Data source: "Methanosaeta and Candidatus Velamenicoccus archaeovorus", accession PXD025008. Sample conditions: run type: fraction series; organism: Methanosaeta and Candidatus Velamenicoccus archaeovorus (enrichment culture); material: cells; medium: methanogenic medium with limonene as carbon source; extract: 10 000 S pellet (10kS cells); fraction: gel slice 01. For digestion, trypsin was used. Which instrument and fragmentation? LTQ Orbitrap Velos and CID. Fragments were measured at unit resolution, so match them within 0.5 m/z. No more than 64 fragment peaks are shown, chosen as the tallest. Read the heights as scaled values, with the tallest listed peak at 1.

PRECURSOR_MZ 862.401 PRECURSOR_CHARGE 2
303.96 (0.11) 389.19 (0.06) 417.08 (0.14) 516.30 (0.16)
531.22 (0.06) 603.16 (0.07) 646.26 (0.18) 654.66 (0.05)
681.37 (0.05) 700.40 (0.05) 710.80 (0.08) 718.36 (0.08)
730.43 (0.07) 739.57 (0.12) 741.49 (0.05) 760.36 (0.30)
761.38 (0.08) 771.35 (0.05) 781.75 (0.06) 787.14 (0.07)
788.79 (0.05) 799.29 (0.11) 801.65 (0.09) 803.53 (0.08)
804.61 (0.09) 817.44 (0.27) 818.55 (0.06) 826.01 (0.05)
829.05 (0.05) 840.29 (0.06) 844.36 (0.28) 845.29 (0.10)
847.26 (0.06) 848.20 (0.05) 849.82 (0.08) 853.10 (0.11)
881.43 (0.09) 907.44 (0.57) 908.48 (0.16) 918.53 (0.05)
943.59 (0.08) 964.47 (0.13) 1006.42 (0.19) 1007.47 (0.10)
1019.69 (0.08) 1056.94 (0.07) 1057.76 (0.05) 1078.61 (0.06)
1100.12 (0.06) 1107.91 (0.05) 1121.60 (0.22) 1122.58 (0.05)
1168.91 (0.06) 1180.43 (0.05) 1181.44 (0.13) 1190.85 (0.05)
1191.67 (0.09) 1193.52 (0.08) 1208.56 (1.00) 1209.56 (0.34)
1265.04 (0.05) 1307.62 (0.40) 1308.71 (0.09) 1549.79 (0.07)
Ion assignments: 303.96 b3+, 389.19 a4+, 417.08 b4+, 516.30 b5+, 531.22 y4+, 603.16 b6+, 646.26 y5+, 700.40 b7-H2O+, 710.80 y12++, 718.36 b7+, 739.57 y13++, 760.36 y6+, 761.38 y6+ M+1, 799.29 b8-H2O+, 817.44 b8+, 818.55 b8+ M+1, 907.44 y7+, 908.48 y7+ M+1, 964.47 b9+, 1006.42 y8+, 1007.47 y8+ M+1, 1078.61 b10+, 1121.60 y9+, 1122.58 y9+ M+1, 1191.67 y10-NH3+, 1193.52 b11+, 1208.56 y10+, 1209.56 y10+ M+1, 1307.62 y11+, 1308.71 y11+ M+1, 1549.79 b14+
Plausible peptides: {"DMGLVSDVFNDENLR": "99%"}
Modified residues: none
Elemental formula: C72H114N20O27S
Calculated mass: 1722.7883 Da
Intensity explained: 69%
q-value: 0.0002
Residues whose order the peaks leave open: D1-M2, E12-L14